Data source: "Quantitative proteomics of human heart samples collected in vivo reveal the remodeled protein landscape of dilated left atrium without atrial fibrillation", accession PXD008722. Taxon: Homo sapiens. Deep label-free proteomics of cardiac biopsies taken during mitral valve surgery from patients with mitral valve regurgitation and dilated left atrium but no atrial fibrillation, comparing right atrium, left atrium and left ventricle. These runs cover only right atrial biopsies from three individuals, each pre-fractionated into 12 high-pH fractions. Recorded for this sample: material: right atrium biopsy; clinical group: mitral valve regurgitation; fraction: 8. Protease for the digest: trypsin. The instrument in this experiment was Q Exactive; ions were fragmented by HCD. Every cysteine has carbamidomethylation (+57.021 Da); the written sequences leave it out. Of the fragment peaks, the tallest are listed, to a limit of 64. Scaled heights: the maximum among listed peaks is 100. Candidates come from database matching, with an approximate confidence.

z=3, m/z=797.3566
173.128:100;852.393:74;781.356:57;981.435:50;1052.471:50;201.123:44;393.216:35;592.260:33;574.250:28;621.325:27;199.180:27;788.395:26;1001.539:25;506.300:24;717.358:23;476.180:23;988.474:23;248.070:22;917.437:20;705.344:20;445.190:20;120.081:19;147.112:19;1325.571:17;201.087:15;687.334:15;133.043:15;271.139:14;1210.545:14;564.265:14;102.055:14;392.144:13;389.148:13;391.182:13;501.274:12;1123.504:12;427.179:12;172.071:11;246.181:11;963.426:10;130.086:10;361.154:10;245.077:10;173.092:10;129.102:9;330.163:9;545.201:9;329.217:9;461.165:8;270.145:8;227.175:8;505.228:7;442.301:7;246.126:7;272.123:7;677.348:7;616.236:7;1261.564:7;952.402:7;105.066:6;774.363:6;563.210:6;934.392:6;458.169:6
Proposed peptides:
  SIEDFISCLDSAAEACDIM(+15.99)VK [99%]
Elemental formula: C99H160N24O38S3 | Monoisotopic mass: 2389.0488 Da | Bonds covered: 18 of 20 | Measured neutral mass: 2389.048 Da
Matched peaks:
a2+ 173.128
y7+ 852.393
y6+ 781.356
y8+ 981.435
y9+ 1052.471
b2+ 201.123
y3+ 393.216
b5+ 592.260
b5-H2O+ 574.250
y5+ 621.325
y7-CH4SO+ 788.395
y4+ 506.300
y6-CH4SO+ 717.358
internal-SCLD 476.180
y9-CH4SO+ 988.474
internal-SC 248.070
y8-CH4SO+ 917.437
b6+ 705.344
b4+ 445.190
imm(F) 120.081
y1+ 147.112
y12+ 1325.571
internal-AE 201.087
b6-H2O+ 687.334
imm(C(cam)) 133.043
y11+ 1210.545
a5+ 564.265
imm(E) 102.055
internal-EDF 392.144
internal-CLD 389.148
y6++ 391.182
y10+ 1123.504
b4-H2O+ 427.179
y2+ 246.181
y8-H2O+ 963.426
y1-NH3+ 130.086
internal-ISC 361.154
internal-ED 245.077
internal-AE-CO 173.092
y1-H2O+ 129.102
b3+ 330.163
y3-CH4SO+ 329.217
internal-IEDF 505.228
y4-CH4SO+ 442.301
internal-AAE 272.123
a6+ 677.348
y12-CH4SO+ 1261.564
b8+ 952.402
b7-H2O+ 774.363
b8-H2O+ 934.392